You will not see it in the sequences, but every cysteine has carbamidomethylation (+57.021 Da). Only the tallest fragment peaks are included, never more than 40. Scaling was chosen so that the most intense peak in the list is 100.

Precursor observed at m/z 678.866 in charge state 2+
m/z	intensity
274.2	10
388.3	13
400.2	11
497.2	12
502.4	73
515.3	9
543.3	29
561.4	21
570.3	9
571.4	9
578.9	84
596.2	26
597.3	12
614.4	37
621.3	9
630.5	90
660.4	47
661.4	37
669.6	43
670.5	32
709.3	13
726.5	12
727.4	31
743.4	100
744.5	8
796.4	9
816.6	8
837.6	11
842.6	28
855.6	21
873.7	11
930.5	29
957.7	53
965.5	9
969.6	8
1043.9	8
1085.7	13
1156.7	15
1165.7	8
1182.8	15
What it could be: {"SLAQDVLQNNVR": "99%"}
Explained intensity: 72%; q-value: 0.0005; From protein: Cell division protein FtsA (ftsA, P28264); Species: Bacillus subtilis; Precursor neutral mass: 1355.717 Da
Fragment ions:
* 274.2 = y2
* 388.3 = y3
* 502.4 = y4
* 630.5 = y5
* 743.4 = y6
* 842.6 = y7
* 957.7 = y8
* 1085.7 = y9
* 543.3 = y9++
* 1156.7 = y10
* 578.9 = y10++
* 400.2 = b4
* 515.3 = b5
* 614.4 = b6
* 727.4 = b7
* 855.6 = b8
* 969.6 = b9
* 1182.8 = b11
* 726.5 = y6-NH3
* 497.2 = b5-H2O
* 837.6 = b8-H2O
* 1165.7 = b11-NH3
* 669.6 = p-H2O++
* 744.5 = y6 13C

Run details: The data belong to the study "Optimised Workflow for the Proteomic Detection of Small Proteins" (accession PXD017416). Derived from Bacillus subtilis subsp. subtilis str. 168. Sample conditions: strain: 168 trp+; material: cells; extract: trypsin digest; method: LTQ Orbitrap Elite, CID. The peptides result from digestion with trypsin. Ions fragmented via CID. Expect fragment mass errors of up to 0.5 m/z.